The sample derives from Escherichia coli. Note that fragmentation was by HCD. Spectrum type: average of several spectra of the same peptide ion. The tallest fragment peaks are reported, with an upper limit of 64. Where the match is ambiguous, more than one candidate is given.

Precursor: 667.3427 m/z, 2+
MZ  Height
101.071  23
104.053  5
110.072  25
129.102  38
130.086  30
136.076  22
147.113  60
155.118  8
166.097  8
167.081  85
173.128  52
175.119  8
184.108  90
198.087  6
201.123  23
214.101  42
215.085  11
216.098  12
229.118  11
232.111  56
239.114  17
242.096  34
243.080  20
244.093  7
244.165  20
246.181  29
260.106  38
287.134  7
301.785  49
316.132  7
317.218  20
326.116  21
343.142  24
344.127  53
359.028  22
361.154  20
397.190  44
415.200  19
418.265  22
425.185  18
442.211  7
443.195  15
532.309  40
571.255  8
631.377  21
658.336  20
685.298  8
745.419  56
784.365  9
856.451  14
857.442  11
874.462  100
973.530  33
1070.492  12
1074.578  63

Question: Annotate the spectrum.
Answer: 147.113 = y1 | 246.181 = y2 | 317.218 = y3 | 418.265 = y4 | 532.309 = y5 | 631.377 = y6 | 745.419 = y7 | 874.462 = y8 | 973.530 = y9 | 1074.578 = y10 | 260.106 = b2 | 361.154 = b3 | 129.102 = y1-H2O | 130.086 = y1-NH3 | 856.451 = y8-H2O | 857.442 = y8-NH3 | 242.096 = b2-H2O | 243.080 = b2-NH3 | 343.142 = b3-H2O | 344.127 = b3-NH3 | 442.211 = b4-H2O | 443.195 = b4-NH3 | 571.255 = b5-H2O | 685.298 = b6-H2O | 784.365 = b7-H2O | 1070.492 = b10-H2O | 101.071 = a1 | 232.111 = a2 | 658.336 = parent-H2O^2 | 173.128 = TV-CO internal | 198.087 = NT-H2O internal | 201.123 = TV internal | 216.098 = NT internal | 229.118 = VE internal | 244.093 = EN internal | 287.134 = NTA internal | 104.053 = M immonium

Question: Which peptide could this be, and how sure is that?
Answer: QMTVENVNTAVK - confident

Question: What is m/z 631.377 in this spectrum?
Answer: m/z 631.377 is assigned as y6, that is, the last 6 residues (VNTAVK), charge 1+.